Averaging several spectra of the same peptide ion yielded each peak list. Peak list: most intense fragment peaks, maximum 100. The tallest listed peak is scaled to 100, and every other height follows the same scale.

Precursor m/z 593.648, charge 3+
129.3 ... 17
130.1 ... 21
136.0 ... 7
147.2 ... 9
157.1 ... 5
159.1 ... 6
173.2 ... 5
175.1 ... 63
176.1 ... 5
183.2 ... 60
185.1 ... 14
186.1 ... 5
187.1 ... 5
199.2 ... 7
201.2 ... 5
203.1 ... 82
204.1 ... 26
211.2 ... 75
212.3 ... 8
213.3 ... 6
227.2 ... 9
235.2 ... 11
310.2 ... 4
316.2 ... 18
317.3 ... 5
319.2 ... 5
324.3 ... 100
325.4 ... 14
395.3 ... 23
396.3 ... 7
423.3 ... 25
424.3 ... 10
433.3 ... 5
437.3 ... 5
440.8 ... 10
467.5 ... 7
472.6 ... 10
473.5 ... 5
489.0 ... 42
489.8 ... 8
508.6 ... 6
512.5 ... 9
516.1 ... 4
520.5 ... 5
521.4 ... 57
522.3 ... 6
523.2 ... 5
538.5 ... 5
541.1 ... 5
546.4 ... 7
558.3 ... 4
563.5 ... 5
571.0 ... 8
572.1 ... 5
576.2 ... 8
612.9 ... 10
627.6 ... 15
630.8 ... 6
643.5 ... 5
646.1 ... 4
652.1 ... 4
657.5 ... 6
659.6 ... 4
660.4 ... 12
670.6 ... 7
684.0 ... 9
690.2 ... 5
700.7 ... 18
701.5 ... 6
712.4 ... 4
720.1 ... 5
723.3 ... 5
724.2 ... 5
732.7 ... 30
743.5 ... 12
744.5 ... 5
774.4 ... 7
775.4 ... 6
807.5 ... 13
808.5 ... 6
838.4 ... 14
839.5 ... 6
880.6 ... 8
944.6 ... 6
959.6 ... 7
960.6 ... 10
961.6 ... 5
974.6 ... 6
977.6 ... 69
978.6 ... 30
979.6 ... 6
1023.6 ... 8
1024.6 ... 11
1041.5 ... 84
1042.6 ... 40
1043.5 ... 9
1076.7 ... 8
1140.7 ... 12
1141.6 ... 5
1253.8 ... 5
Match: MAIPLLVPHM(ox)NLNDGK
Confidence in the match: very strong
Elemental formula: C78H131N21O22S2
Calculated monoisotopic mass: 1777.9219 Da
Explained intensity: 44%
Bond coverage: 13 of 15
Assignments:
- 1041.5: y9+
- 203.1: b2+
- 175.1: a2+
- 521.4: y9++
- 489.0: y13+++
- 1042.6: y9+ iso1
- 732.7: y13++
- 204.1: y2+
- 395.3: b4-H2O+ or y7-H2O++
- 130.1: y1-NH3+
- 316.2: b3+
- 627.6: y11++
- 185.1: b2-H2O+
- 807.5: y7+ or a8+
- 660.4: y6+
- 1140.7: y10+
- 472.6: y8++
- 684.0: y12++
- 512.5: y9-H2O++
- 147.2: y1+
- 571.0: y10++
- 546.4: y5+
- 944.6: y8+
- 433.3: y4+
- 1253.8: y11+
- 319.2: y3+
- 1141.6: y10+ iso1

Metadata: Species sampled: Zea mays. Method used for fragmentation: HCD. Fragment m/z values are accurate only to about 0.5.